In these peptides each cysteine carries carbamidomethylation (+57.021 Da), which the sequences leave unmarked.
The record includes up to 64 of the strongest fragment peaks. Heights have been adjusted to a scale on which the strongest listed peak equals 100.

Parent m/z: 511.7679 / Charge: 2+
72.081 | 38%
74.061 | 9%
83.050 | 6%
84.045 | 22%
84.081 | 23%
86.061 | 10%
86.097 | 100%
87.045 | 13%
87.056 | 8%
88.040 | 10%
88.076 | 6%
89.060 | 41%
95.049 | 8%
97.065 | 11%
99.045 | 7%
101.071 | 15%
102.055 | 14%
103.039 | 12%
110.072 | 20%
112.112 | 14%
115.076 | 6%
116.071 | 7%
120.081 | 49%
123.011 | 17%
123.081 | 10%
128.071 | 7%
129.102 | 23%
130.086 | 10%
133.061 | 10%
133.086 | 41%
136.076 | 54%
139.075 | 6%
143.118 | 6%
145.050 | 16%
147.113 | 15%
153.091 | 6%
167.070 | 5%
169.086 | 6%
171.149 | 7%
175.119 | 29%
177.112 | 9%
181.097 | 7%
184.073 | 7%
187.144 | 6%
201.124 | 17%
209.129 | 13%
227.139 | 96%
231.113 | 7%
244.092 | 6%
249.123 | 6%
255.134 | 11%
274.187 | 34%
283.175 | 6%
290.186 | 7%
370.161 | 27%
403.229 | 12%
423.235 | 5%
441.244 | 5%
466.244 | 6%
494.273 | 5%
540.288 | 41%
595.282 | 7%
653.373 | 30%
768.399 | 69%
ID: (+26)-DIDIHEVR
Confidence in the match: 0.80
Annotation: 175.119 (y(1)); 274.187 (y(2)); 403.229 (y(3)); 540.288 (y(4)); 653.373 (y(5)); 768.399 (y(6)); 441.244 (y(7)^2); 255.134 (b(2)); 370.161 (b(3)); 227.139 (a(2)); 72.081 (V immonium); 84.045 (E-H2O immonium); 86.097 (L/I immonium); 88.040 (D immonium); 102.055 (E immonium); 110.072 (H immonium)

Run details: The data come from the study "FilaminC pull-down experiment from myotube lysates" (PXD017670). The study covers Homo sapiens and Mus musculus. Recorded for this sample: strain: C2 myotubes; material: myotube lysate pull-down eluate (gel band). The proteins had been digested by trypsin. MS used: Q Exactive. These are deconvoluted peaks, so an ion of higher charge, the precursor included, can appear at its 1+ m/z.